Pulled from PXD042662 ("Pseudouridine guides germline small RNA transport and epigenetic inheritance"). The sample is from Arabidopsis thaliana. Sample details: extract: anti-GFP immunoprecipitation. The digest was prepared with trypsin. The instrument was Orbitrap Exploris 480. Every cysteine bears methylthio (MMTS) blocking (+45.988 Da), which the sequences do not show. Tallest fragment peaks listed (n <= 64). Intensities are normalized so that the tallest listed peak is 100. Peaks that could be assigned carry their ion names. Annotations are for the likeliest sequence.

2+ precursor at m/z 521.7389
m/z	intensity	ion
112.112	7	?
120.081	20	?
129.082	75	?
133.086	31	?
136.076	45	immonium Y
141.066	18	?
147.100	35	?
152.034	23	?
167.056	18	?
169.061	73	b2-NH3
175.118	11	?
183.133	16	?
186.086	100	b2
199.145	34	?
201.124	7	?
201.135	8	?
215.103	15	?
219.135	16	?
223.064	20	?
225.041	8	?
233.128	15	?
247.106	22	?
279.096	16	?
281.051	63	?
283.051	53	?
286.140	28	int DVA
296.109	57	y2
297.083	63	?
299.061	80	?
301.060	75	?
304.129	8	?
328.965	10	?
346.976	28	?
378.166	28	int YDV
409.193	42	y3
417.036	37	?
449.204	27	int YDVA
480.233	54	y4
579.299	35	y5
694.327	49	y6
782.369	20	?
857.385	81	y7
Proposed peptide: GQYDVALCK
Estimated confidence: 99%
Mods: only the fixed ones; Monoisotopic mass: 1041.4623 Da; Precursor error: +0.9 ppm; Share of listed intensity explained: 42%; Backbone bonds with an ion: 6 of 8; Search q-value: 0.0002; Neutral mass: 1041.463 Da